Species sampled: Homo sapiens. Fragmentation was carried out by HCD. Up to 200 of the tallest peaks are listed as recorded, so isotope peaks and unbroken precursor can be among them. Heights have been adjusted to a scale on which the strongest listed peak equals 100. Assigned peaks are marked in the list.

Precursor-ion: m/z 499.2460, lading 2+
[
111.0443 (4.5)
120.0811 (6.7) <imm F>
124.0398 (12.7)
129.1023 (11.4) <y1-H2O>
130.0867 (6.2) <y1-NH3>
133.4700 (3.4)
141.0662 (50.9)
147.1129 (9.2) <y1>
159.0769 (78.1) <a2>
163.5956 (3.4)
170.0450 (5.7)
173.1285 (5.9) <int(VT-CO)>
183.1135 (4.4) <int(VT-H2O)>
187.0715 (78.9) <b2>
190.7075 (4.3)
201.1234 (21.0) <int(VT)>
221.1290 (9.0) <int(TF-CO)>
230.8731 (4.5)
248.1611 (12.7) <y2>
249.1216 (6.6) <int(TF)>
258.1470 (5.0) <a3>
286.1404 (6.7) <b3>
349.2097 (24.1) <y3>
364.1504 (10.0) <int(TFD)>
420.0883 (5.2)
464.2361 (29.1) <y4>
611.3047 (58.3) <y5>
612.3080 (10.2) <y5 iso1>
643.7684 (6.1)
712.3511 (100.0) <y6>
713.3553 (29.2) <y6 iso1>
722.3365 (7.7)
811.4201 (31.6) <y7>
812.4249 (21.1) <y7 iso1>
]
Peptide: GEVTFDTTK
Reliability: high, 99%
Molecular formula: C43H68N10O17
Calculated mass: 996.4764 Da
Matched intensity: 84%
Bond coverage: 7 of 8
Protein: GDP-L-fucose synthase (GFUS, Q13630)
Residues: 267-275
Precursor neutral mass: 996.477 Da
Order not fixed by the main ion series: G1-E2